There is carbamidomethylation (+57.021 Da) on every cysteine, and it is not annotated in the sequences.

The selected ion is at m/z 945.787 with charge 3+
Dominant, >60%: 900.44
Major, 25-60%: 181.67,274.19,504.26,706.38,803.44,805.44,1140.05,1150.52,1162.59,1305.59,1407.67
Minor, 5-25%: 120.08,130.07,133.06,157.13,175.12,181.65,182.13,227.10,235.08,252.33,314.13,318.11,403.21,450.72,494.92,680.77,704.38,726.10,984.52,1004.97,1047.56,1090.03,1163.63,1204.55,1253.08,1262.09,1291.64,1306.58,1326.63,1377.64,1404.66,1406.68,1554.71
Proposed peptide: AIQDETGIRPTW(kyn)SPESYPDAVEDVR
How sure: 35%
Fragment annotation: 175.12 y1; 274.19 y2; 900.44 y8; 450.72 y8++; 1150.52 y10; 1140.05 y20++; 1204.55 y21++; 1262.09 y22++; 984.52 b9; 1253.08 y22-H2O++; 157.13 a2; 314.13 internal-SPE

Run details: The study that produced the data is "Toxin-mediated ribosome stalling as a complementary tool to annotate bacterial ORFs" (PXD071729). organism=Mycobacterium tuberculosis H37Rv. Proteolytic enzyme: trypsin. Instrument of acquisition: Orbitrap Eclipse.